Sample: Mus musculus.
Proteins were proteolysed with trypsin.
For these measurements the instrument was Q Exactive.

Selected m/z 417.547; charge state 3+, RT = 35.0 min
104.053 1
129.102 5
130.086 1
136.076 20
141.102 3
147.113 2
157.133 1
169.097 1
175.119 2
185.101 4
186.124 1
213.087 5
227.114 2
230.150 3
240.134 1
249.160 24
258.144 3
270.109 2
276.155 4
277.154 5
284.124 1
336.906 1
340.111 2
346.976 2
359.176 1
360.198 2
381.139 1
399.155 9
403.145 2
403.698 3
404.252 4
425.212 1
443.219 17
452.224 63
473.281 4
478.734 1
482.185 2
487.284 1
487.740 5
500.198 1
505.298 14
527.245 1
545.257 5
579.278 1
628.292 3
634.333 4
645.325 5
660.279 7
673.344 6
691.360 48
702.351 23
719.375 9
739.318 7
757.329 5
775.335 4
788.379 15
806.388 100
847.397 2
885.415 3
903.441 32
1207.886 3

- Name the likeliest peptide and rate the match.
  YIAPDGETKEK
ID confidence: near certain

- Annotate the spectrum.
  129.102 y1-H2O, 130.086 y1-NH3, 136.076 immonium Y, 141.102 int(AP-CO), 147.113 y1, 169.097 int(AP), 213.087 int(PD), 230.150 int(TK), 249.160 a2, 258.144 y2-H2O, 270.109 int(PDG), 276.155 y2, 277.154 b2, 284.124 int(APD), 403.145 int(DGET), 403.698 y7++, 404.252 y3, 443.219 y8-H2O++, 452.224 y8++, 478.734 y9-H2O++, 487.284 y4-H2O, 487.740 y9++, 500.198 int(PDGET), 505.298 y4, 628.292 int(PDGETK), 691.360 y6, 788.379 y7-H2O, 806.388 y7, 903.441 y8